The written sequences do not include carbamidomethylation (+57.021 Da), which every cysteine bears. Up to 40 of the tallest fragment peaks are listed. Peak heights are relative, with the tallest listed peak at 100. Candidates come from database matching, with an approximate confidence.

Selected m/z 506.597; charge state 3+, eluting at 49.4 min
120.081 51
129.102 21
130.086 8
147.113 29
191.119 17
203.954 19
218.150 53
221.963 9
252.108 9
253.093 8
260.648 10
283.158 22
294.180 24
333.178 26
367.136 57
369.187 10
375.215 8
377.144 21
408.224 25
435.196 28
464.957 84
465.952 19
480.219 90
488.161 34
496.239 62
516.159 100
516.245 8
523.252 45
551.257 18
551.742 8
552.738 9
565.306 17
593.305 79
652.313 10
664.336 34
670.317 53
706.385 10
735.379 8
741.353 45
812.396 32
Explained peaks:
147.11 y1 +K
294.18 y2 +F
408.22 y3 +N
523.25 y4 +D
670.32 y5 +F
741.35 y6 +A
812.40 y7 +A
252.11 b3 +GGH
367.14 b4 +D
480.22 b5 +I
593.31 b6 +I
706.39 b7 +L
129.10 y1-H2O
130.09 y1-NH3
652.31 y5-H2O
565.31 a6
253.09 int(HD)
377.14 int(FDN)
120.08 immonium F
Rank 1: GGHDIILAAFDNFK
Confidence: firm
Other possibilities: none
PTMs: none; Elemental formula: C70H104N18O20; Calculated mass: 1516.7674 Da; Backbone bonds with an ion: 11 of 13; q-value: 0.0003; Species: Homo sapiens; Order not fixed by the main ion series: G1-H3

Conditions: The specimen is from Homo sapiens. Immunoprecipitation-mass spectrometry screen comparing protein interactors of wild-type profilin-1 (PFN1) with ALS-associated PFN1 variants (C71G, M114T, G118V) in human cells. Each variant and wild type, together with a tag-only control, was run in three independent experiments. Proteins were subjected to digestion with trypsin. Fragment spectra were generated by HCD and measured on Q Exactive.